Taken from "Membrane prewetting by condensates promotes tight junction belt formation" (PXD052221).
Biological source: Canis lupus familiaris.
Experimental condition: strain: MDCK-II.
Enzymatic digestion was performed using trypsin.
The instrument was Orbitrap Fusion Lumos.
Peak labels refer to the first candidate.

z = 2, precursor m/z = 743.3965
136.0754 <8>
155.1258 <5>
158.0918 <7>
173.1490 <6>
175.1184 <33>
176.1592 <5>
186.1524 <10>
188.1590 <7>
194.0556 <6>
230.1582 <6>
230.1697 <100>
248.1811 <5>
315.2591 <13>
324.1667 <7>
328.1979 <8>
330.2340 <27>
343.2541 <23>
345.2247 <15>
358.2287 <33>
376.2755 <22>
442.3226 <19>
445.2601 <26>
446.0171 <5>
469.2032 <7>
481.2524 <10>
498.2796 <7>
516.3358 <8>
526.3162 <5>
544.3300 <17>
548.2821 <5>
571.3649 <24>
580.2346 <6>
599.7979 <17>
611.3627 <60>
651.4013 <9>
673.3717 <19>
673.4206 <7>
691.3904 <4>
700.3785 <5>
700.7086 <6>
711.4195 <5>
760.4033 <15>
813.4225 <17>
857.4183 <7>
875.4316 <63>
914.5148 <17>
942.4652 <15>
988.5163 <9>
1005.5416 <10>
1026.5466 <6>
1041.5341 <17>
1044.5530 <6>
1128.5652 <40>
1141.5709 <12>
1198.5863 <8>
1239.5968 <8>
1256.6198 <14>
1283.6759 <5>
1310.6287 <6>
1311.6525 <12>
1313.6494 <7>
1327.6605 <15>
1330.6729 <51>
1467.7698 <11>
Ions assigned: cleaved tag at 230.1697; b6+ at 875.4316; y5+ at 611.3627; y10+ at 1128.5652; y1+ at 175.1184; b1+ at 358.2287; a1+ at 330.2340; b2+ at 445.2601; b4+ at 673.3717; b9++ at 599.7979; y7+ at 813.4225; b3+ at 544.3300; y9+ at 1041.5341; b5+ at 760.4033; y8+ at 942.4652; y3+ at 345.2247; b8+ at 1141.5709; y4-NH3+ at 481.2524; b7+ at 988.5163; b9+ at 1198.5863; a3+ at 516.3358; y3-NH3+ at 328.1979; y1-NH3+ at 158.0918; internal SDIH(+15.99) at 469.2032; internal IH(+15.99)G at 324.1667; b6-H2O+ at 857.4183; y4+ at 498.2796; b3-H2O+ at 526.3162
Best candidate: (+229.16)-QSVESDIH(+15.99)GLR
Confidence: 90%
Alternatives: none found
Modifications: a TMT 6/10/11-plex tag on the N-terminus and oxidation on H8
Monoisotopic mass: 1484.7786 Da
Mass error: -0.1 ppm
Matched intensity: 62%
Bond coverage: 10 of 10
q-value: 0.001
Stretches of unproven order: none